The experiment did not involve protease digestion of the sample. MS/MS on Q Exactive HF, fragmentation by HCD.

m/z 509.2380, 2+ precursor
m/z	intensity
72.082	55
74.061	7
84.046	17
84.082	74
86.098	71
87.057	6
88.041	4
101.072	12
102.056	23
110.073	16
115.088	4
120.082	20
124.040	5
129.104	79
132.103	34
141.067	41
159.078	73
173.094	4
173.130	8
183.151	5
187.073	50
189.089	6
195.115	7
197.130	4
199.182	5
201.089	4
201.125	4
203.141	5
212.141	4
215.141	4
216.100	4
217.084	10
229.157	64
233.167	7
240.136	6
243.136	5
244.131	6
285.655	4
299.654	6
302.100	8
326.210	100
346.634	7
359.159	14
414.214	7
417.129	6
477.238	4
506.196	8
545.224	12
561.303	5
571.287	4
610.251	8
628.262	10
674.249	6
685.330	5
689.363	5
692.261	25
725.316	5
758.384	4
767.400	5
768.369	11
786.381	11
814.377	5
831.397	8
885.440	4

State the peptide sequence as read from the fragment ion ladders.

From precursor m/z 509.2380 and charge 2+, the neutral mass comes to 1016.461 Da.

Start at 19.018 (water plus a proton) and follow the y series from the C-terminus:
y1 132.103: +113.085 = L/I
y2 229.157: +97.054 = P
y3 326.210: +97.053 = P
y 831.397: +505.187 = a stretch that the mass alone does not identify
From the last y ion to the whole peptide (MH+): 186.07 = a gap consistent with W, or A + D, or E + G

The b-ion series, read from the N-terminus, with a start of 1.007 (one proton):
b 187.073: +186.066 = a gap consistent with W, or A + D, or E + G
b 302.100: +115.027 = D
b 417.129: +115.029 = D
b 545.224: +128.095 = K
b 692.261: +147.037 = M(+15.99)
Whole peptide (MH+, less water) minus the last b ion: 307.20 = a stretch that the mass alone does not identify

Putting the steps together: <186.066>DDKM(ox)PPL. This is not a full sequence. L is written for L/I.

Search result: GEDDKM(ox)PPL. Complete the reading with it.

- GE: calculated 186.064, observed 186.066
Calculated mass 1016.448 Da; observed 1016.461 Da.

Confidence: 99%
Peaks accounted for: imm. E-H2O = 84.046, imm. K-NH3 = 84.082, imm. L/I = 86.098, imm. D = 88.041, imm. E = 102.056, y1 = 132.103, a2 = 159.078, b2 = 187.073, int(PP) = 195.115, y2 = 229.157, int(DK) = 244.131, b3 = 302.100, y3 = 326.210, b6^2+ = 346.634, int(DDK) = 359.159, b4 = 417.129, precursor-CH4SO^2+ = 477.238, int(DDKM(ox)) = 506.196, b5 = 545.224, b6-CH4SO = 628.262, b6-H2O = 674.249, b6 = 692.261, b7-CH4SO = 725.316, y7-CH4SO = 767.400, y7-NH3 = 814.377, y7 = 831.397